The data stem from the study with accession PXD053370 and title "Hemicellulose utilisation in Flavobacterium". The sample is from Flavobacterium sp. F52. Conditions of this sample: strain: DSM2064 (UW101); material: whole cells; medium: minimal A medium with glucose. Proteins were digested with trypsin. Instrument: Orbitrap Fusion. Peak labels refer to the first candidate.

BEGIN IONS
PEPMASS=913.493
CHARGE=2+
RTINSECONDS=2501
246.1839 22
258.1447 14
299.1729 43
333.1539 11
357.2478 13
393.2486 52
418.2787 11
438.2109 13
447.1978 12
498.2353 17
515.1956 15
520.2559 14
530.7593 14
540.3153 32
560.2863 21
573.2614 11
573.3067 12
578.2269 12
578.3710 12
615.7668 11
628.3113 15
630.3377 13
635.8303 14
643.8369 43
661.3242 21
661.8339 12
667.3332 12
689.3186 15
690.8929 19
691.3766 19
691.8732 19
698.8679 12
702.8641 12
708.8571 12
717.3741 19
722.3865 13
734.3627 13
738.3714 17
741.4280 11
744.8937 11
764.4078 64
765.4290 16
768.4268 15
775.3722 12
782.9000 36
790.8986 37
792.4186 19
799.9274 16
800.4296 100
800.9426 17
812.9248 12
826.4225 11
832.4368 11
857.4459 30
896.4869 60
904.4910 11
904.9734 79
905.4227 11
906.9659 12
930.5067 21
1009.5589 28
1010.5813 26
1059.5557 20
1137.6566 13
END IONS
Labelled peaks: 246.1839 y2 | 258.1447 int. EK | 299.1729 b3 | 333.1539 int. NAF | 393.2486 y3 | 447.1978 int. NAFN | 540.3153 y4 | 560.2863 b5 | 643.8369 b11^2 | 661.3242 a6 | 689.3186 b6 | 690.8929 y11^2 | 708.8571 b12-NH3^2 | 717.3741 b12^2 | 764.4078 y12^2 | 790.8986 b13^2 | 799.9274 y13^2 | 896.4869 y7 | 904.4910 parent-H2O^2 | 904.9734 parent-NH3^2 | 930.5067 b8 | 1009.5589 y8 | 1059.5557 b9 | 1137.6566 y9
Possible sequences:
1. INAFNEKLENLFFVK | 99%
Modified residues: none
Matched intensity: 50%
Order taken from the database: I1-N2, N10-L11, V14-K15